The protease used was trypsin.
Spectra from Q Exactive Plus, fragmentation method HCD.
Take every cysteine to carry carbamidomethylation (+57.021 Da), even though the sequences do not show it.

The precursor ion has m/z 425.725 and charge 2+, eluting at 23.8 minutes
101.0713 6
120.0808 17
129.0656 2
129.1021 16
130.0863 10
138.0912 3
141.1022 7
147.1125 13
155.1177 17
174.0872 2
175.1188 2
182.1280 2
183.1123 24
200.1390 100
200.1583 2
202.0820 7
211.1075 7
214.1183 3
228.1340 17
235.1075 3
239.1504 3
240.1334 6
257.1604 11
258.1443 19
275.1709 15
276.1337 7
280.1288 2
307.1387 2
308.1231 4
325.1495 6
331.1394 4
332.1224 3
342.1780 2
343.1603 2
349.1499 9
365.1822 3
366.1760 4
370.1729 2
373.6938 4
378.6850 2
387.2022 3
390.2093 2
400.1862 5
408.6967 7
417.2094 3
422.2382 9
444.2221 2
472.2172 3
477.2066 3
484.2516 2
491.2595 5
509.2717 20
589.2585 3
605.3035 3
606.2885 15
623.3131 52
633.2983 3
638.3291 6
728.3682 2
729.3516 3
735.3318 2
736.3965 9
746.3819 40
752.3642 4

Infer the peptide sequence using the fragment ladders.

The precursor ion at m/z 425.725 carries charge 2+, so its neutral mass is 849.435 Da.

y-ion series, C-terminus onward, starting at 19.018 (water plus a proton):
y1 147.1125: +128.0947 = K
y2 275.1709: +128.0584 = Q
y3 422.2382: +147.0673 = F
y4 509.2717: +87.0335 = S
y5 623.3131: +114.0414 = N
y6 736.3965: +113.0834 = L/I
Mass difference, last y ion to MH+: 114.05 = N

The b series is read from the N-terminus and starts from a proton (1.007):
b2 228.1340: +227.1267 = a mass that would fit A + R, or L/I + N, or Q + V
b3 342.1780: +114.0440 = N

For the matched peptide, NLNSFQK, the calculated mass is 849.434 Da. Telling L from I takes more than these masses.

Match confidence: 0.99
Peak assignments:
101.0713,immonium Q
120.0808,immonium F
129.1021,y1-18
130.0863,y1-17
147.1125,y1
174.0872,int(NS-28)
200.1390,a2
202.0820,int(NS)
211.1075,b2-17
228.1340,b2
235.1075,int(SF)
257.1604,y2-18
258.1443,y2-17
275.1709,y2
276.1337,int(FQ)
325.1495,b3-17
331.1394,int(NSF-18)
342.1780,b3
349.1499,int(NSF)
417.2094,precursor-17^2
422.2382,y3
477.2066,int(NSFQ)
491.2595,y4-18
509.2717,y4
605.3035,y5-18
606.2885,y5-17
623.3131,y5
736.3965,y6